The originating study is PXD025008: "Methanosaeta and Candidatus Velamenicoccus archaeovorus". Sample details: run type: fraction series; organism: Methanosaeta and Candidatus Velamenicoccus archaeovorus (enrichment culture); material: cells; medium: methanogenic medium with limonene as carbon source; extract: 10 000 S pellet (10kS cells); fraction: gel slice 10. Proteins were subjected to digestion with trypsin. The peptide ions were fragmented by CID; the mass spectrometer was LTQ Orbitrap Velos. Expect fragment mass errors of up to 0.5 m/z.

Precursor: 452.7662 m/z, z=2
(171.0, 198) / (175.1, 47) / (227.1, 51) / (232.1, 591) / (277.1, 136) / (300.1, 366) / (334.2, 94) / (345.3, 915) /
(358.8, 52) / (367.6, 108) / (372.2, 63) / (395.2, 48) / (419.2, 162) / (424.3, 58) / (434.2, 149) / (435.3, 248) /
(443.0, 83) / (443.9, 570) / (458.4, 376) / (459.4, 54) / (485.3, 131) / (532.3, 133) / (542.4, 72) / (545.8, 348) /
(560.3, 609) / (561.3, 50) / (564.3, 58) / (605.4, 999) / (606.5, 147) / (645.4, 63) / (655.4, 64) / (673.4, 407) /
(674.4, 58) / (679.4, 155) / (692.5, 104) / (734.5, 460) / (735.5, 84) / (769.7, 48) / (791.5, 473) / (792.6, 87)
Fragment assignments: {"y1 +R": 175.1, "y2 +G": 232.1, "y3 +I": 345.3, "y4 +L": 458.4, "y5 +F": 605.4, "y6 +E": 734.5, "y6++": 367.6, "y7 +G": 791.5, "b2 +LG": 171.0, "b3 +E": 300.1, "b5 +FL": 560.3, "b6 +I": 673.4, "y6-H2O++": 358.8, "b5-H2O": 542.4, "b6-H2O": 655.4, "a4": 419.2, "a5": 532.3, "a6": 645.4, "p-H2O++": 443.9, "y4 M+1": 459.4, "b5 M+1": 561.3, "y5 M+1": 606.5, "b6 M+1": 674.4, "y6 M+1": 735.5, "y7 M+1": 792.6}
Top candidate: LGEFLIGR, firm
Modifications: none
Molecular formula: C42H69N11O11
Theoretical neutral mass: 903.5178 Da
Matched intensity: 80%
Bonds covered: 7 of 7
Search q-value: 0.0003
Residues whose order the peaks leave open: none